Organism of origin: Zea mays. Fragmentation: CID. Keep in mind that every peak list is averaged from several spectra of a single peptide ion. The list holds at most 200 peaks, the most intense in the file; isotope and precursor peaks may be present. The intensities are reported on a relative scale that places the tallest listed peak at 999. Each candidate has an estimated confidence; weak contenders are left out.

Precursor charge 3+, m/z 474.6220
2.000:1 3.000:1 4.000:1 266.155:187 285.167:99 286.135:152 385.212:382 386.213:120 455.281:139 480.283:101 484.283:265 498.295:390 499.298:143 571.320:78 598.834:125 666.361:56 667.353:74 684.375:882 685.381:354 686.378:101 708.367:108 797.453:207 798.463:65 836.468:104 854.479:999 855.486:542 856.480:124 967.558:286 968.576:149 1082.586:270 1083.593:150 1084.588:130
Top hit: LLLDIGLWLTHK
Confidence: 0.99
Also possible: none found
Bonds covered: 7 of 11; Residues whose order the peaks leave open: T10-K12
Ion assignments:
385.212,y3
498.295,y4
684.375,y5
797.453,y6
854.479,y7
967.558,y8
484.283,y8(2+)
1082.586,y9
455.281,b4
266.155,y2-H2O
480.283,y4-H2O
666.361,y5-H2O
667.353,y5-NH3
836.468,y7-H2O
286.135,int DIG
386.213,y3 iso1
499.298,y4 iso1
685.381,y5 iso1
686.378,y5 iso2
798.463,y6 iso1
855.486,y7 iso1
856.480,y7 iso2
968.576,y8 iso1
1083.593,y9 iso1
1084.588,y9 iso2